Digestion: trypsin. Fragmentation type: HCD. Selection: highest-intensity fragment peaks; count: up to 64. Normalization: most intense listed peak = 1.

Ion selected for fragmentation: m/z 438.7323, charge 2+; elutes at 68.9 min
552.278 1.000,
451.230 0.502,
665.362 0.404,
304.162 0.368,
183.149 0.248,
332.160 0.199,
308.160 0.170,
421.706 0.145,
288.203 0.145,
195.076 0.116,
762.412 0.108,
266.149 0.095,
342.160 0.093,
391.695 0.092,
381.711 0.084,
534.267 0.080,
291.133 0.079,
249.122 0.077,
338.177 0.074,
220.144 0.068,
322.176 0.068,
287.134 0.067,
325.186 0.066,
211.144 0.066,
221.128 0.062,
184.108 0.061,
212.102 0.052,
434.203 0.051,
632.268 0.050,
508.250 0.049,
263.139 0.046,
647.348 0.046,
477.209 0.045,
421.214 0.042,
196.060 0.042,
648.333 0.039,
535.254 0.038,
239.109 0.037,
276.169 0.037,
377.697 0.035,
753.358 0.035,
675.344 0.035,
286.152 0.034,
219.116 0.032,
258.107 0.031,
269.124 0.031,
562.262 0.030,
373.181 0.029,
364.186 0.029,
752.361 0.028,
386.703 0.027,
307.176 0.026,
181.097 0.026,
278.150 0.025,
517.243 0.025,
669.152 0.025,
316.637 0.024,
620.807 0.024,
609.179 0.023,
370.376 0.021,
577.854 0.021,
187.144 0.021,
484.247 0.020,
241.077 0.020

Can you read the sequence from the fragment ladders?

At charge 2+, a precursor m/z of 438.7323 gives a neutral mass of 875.450 Da.

y series, read from the C-terminus, beginning at water plus a proton (19.018):
y2 304.162: +285.144 = a gap (could be E + R, or V + W, in either order)
y3 451.230: +147.068 = F
y4 552.278: +101.048 = T
y5 665.362: +113.084 = L/I
y6 762.412: +97.050 = P
MH+ exceeds the last y ion by 114.05, corresponding to N

The b ladder begins at 1.007 (a proton) and is read from the N-terminus:
b2 212.102: +211.095 = a gap (could be N + P, in either order)
b3 325.186: +113.084 = L/I

These steps get as far as NPLTF[gap 285.144], leaving the gaps open. L stands for leucine or isoleucine, which have the same mass.

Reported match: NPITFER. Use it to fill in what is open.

285.144: ER, 285.144 by calculation
Peptide mass: 875.450 Da (calculated).

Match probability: 0.99
Interpreted peaks:
ion	m/z
internal-PI-CO	183.149
a2	184.108
b2-NH3	195.076
internal-PI	211.144
b2	212.102
internal-TF-CO	221.128
internal-TF	249.122
y2-H2O	286.152
y2-NH3	287.134
y2	304.162
b3-H2O	307.176
b3-NH3	308.160
b3	325.186
y6++	381.711
y3-NH3	434.203
y3	451.230
y4-H2O	534.267
y4-NH3	535.254
y4	552.278
y5-H2O	647.348
y5-NH3	648.333
y5	665.362
y6	762.412